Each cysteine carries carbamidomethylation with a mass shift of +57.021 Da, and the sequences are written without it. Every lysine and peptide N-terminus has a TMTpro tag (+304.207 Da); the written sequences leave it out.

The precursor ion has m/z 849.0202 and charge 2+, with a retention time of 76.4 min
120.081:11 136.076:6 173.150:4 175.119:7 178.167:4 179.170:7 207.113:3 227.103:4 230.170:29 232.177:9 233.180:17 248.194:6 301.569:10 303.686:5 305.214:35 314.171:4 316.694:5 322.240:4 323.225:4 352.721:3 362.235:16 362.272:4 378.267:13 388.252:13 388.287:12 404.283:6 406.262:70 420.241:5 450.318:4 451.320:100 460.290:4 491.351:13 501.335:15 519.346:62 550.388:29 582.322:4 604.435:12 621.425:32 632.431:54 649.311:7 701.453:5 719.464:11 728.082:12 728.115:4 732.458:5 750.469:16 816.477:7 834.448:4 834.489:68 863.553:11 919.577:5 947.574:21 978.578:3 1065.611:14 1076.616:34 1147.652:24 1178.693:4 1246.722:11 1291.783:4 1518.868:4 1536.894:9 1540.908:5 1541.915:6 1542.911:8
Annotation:
| m/z | ion |
|---|---|
| 451.320 | y1 |
| 406.262 | b1 |
| 834.489 | b5 |
| 519.346 | b2 |
| 632.431 | b3 |
| 305.214 | whole tag |
| 1076.616 | b7 |
| 621.425 | y3 |
| 550.388 | y2 |
| 1147.652 | b8 |
| 947.574 | b6 |
| 750.469 | y4 |
| 501.335 | b2-H2O |
| 1065.611 | y7 |
| 491.351 | a2 |
| 378.267 | a1 |
| 604.435 | a3 |
| 863.553 | y5 |
| 1246.722 | b9 |
| 719.464 | b4 |
| 816.477 | b5-H2O |
| 919.577 | a6 |
| 701.453 | b4-H2O |
| 732.458 | y4-H2O |
| 1291.783 | y9 |
| 1178.693 | y8 |
| 314.171 | internal IEA |
| 978.578 | y6 |
Proposed sequence: TLISDIEAVK
Estimated confidence: very high
Modifications: only the fixed ones
Chemical formula: C64[13C]14H135N13[15N]4O23
Error: -0.6 ppm
Matched intensity: 72%
Cleavages seen: 9 of 9
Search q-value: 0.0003

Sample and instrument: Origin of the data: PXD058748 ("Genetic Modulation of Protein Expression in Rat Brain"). Origin (species): Rattus norvegicus. Sample details: material: whole brain. The enzyme used for digestion was trypsin. The peptide ions were fragmented by HCD; the mass spectrometer was Orbitrap Fusion.